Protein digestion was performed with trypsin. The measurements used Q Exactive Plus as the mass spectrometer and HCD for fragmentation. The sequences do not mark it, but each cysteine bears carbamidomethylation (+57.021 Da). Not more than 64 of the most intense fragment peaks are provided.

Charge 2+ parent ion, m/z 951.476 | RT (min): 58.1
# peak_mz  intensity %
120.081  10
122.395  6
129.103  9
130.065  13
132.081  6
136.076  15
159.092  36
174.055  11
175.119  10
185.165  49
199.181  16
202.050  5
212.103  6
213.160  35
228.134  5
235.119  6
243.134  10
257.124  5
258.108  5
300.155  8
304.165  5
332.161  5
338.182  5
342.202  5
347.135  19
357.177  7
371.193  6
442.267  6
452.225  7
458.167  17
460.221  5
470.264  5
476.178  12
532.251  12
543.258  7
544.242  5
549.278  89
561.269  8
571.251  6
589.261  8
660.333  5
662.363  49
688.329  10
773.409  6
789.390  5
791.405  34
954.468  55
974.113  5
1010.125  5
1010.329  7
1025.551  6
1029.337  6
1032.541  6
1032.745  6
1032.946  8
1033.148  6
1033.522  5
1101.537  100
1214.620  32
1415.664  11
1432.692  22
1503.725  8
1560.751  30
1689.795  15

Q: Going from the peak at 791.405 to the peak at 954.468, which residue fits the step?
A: Subtraction gives 163.063, which matches the residue mass of tyrosine (Y) (163.063).

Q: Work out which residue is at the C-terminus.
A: It is arginine (R).

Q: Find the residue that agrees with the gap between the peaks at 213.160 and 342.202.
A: They sit 129.042 apart, and that matches glutamate (E) (residue mass 129.043).

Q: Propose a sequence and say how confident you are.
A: VLEGAW[Dioxidation]IFYELPNYR
Assignment confidence: 90%

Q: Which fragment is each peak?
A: [(175.119, "y1"), (338.182, "y2"), (452.225, "y3"), (549.278, "y4"), (662.363, "y5"), (791.405, "y6"), (954.468, "y7"), (1101.537, "y8"), (1214.620, "y9"), (1432.692, "y10"), (1503.725, "y11"), (1560.751, "y12"), (1689.795, "y13"), (213.160, "b2"), (342.202, "b3"), (470.264, "b5"), (688.329, "b6"), (532.251, "y4-NH3"), (1415.664, "y10-NH3"), (185.165, "a2"), (442.267, "a5"), (660.333, "a6"), (212.103, "internal PN"), (243.134, "internal LE"), (258.108, "internal EGA"), (300.155, "internal LEG"), (304.165, "internal W[Dioxidation]I-CO"), (332.161, "internal W[Dioxidation]I"), (347.135, "internal GAW[Dioxidation]"), (371.193, "internal LEGA"), (460.221, "internal GAW[Dioxidation]I"), (476.178, "internal EGAW[Dioxidation]"), (120.081, "Imm-F"), (136.076, "Imm-Y"), (159.092, "Imm-W")]

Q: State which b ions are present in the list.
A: b2, b3, b5 and b6.

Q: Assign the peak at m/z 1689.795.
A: The ion y13 accounts for m/z 1689.795: the last 13 residues (EGAWIFYELPNYR), charge 1+.

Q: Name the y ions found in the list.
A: y1, y2, y3, y4, y5, y6, y7, y8, y9, y10, y11, y12 and y13.